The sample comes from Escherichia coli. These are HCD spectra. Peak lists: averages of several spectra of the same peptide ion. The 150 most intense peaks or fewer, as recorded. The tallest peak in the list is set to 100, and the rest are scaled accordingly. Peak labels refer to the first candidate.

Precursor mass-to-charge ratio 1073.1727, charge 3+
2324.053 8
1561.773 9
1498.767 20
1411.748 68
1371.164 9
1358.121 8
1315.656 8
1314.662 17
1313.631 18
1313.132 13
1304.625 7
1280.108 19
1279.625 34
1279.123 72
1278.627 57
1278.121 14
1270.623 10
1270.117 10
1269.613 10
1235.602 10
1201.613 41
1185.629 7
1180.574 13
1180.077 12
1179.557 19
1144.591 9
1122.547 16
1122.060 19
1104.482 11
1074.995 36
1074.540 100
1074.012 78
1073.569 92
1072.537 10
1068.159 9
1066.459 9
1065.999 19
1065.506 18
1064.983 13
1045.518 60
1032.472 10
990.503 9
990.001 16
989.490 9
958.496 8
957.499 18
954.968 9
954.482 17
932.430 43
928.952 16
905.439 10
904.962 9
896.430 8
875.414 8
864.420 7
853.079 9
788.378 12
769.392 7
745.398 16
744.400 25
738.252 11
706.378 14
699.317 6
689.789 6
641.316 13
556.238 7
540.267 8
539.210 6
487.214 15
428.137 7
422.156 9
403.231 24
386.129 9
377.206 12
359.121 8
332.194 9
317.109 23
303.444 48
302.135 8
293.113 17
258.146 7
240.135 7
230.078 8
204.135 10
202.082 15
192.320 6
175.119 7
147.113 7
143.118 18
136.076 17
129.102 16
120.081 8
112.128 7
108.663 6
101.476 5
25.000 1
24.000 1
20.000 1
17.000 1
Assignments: 147.113 is y1 | 377.206 is y3 | 540.267 is y4 | 641.316 is y5 | 788.378 is y6 | 875.414 is y7 | 932.430 is y8 | 1045.518 is y9 | 1144.591 is y10 | 1201.613 is y11 | 1411.748 is y13 | 706.378 is y13^2+ | 1498.767 is y14 | 129.102 is y1-H2O | 258.146 is y2-H2O | 1280.108 is b23-H2O^2+ | 422.156 is internal YEE | 120.081 is F immonium | 136.076 is Y immonium
First choice: MGGFN(deam)LKYRYEEDN(deam)SPLGVIGSFTYTEK
Reliability: favoured
Other contenders: MGGFN(deam)LKYR(cit)YEEDNSPLGVIGSFTYTEK [outside chance]
The doubt is over which residue is modified.
From protein: Outer membrane protein X (ompX, P0A917)